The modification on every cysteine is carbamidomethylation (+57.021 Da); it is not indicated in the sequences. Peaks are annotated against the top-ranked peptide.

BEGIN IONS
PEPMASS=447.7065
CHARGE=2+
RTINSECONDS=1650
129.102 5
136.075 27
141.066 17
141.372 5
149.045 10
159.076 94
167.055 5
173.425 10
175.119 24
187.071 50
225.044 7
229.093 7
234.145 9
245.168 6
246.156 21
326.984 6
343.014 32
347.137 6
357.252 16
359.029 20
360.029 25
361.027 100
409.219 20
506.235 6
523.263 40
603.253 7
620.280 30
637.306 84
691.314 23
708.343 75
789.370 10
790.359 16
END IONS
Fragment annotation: 136.075: imm. Y; 159.076: a2; 175.119: y1; 187.071: b2; 229.093: int. NN; 246.156: y2; 409.219: y3; 506.235: y4-17; 523.263: y4; 620.280: y5-17; 637.306: y5; 691.314: y6-17; 708.343: y6
Match: DAANNYAR
Confidence: secure
Modified residues: none
Chemical formula: C36H55N13O14
Mass error: -0.8 ppm
Matched intensity: 62%
Precursor neutral mass: 893.398 Da
Specificity: one end was not made by the enzyme
Stretches of unproven order: D1-A2

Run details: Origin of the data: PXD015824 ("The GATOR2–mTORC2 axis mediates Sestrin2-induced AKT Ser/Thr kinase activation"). The sample material stems from Homo sapiens. Recorded for this sample: strain: HepG2; material: cell lysate; extract: anti-Flag pull-down; time: 24 h after adenovirus. Digestion enzyme: trypsin. Measured on Orbitrap Fusion (HCD).